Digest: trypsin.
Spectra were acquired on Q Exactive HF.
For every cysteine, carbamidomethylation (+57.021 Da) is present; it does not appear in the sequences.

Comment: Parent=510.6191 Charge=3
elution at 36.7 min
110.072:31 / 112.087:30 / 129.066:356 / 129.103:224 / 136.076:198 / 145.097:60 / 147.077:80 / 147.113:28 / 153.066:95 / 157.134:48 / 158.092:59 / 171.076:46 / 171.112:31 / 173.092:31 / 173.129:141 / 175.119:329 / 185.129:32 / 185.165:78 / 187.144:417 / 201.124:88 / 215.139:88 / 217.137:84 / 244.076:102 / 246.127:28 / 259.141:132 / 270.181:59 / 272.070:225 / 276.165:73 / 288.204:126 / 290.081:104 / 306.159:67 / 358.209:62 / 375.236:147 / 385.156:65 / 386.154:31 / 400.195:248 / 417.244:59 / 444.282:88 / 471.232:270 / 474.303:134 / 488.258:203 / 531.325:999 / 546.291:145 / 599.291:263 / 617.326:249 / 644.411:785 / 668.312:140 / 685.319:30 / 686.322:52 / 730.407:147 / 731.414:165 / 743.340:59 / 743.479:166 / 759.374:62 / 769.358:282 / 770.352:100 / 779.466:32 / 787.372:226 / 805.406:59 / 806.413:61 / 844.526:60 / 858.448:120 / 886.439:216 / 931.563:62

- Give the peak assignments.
  175.119 is y1 +R | 276.165 is y2 +T | 375.236 is y3 +V | 474.303 is y4 +V | 531.325 is y5 +G | 644.411 is y6 +I | 743.479 is y7 +V | 844.526 is y8 +T | 931.563 is y9 +S | 400.195 is b4 | 471.232 is b5 +A | 599.291 is b6 +Q | 686.322 is b7 +S | 787.372 is b8 +T | 886.439 is b9 +V | 158.092 is y1-NH3 | 259.141 is y2-NH3 | 358.209 is y3-NH3 | 668.312 is b7-H2O | 769.358 is b8-H2O | 770.352 is b8-NH3 | 759.374 is a8 | 858.448 is a9 | 129.066 is int GA | 171.112 is int IG | 173.129 is int TV-CO | 201.124 is int TV | 270.181 is int VIG | 112.087 is R-NH3 immonium

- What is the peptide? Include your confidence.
  RGADAQSTVIGVVTR
ID confidence: confident
Probable second peptide in the scan: ECLAEELR (2+, m/z 510.24): 288.204 is y2 | 290.081 is b2 | 417.244 is y3 | 546.291 is y4 | 617.326 is y5 | 730.407 is y6